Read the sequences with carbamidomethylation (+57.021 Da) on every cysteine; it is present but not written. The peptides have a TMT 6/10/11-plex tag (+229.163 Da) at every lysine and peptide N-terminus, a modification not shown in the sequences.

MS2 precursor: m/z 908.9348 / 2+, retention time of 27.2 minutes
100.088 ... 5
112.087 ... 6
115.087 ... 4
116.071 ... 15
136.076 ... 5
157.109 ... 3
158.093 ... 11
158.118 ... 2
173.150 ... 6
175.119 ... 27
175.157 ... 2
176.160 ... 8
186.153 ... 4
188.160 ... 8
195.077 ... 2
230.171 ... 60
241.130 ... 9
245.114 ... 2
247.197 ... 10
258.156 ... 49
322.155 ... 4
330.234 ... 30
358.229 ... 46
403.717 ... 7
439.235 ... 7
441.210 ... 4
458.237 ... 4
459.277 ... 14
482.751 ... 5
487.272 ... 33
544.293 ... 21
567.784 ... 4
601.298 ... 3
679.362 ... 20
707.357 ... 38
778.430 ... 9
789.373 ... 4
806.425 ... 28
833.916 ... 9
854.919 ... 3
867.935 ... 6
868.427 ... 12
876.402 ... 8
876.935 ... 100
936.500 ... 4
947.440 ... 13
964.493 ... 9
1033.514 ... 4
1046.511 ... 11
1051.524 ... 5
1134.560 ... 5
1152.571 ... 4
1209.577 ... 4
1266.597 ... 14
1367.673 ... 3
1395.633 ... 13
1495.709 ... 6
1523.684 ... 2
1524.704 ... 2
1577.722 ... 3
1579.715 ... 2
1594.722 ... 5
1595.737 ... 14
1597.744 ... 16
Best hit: QEGYVASSTE(+14.02)AEM(+15.99)R
Conf.: toss-up
Also possible: QEGYVASSTEAE(+14.02)M(+15.99)R [toss-up]
Same sequence; the site is what is uncertain.
Species: Mus musculus
Measured neutral mass: 1815.855 Da
Ions assigned for the leading candidate: 112.087: R-NH3 immonium, 136.076: Y immonium, 157.109: y1-H2O, 158.093: y1-NH3, 175.119: y1, 230.171: cleaved tag, 258.156: y2-CH4SO, 322.155: y2, 330.234: a1, 358.229: b1, 458.237: y4-CH4SO, 459.277: a2, 487.272: b2, 544.293: b3, 601.298: y5-CH4SO, 679.362: a4, 707.357: b4, 778.430: a5, 789.373: y7-CH4SO, 806.425: b5, 876.402: y8-CH4SO, 876.935: precursor-CH4SO²⁺, 936.500: a7, 947.440: y9-CH4SO, 964.493: b7, 1033.514: b8-H2O, 1046.511: y10-CH4SO, 1051.524: b8, 1134.560: b9-H2O, 1152.571: b9, 1209.577: y11-CH4SO, 1266.597: y12-CH4SO, 1395.633: y13-CH4SO, 1495.709: b12

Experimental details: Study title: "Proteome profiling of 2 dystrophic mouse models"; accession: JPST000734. Sample from Mus musculus. Conditions of this sample: strain: C57BL/6 background; material: tibialis anterior muscle; health: mixed: healthy and Duchenne muscular dystrophy models; time: 16 weeks of age; multiplexed genotypes: wild type, mdx, mdx52 (3 mice each); fraction: IEF fraction 45. Proteins were subjected to digestion with trypsin. The instrument was Q Exactive, and the fragmentation method was HCD.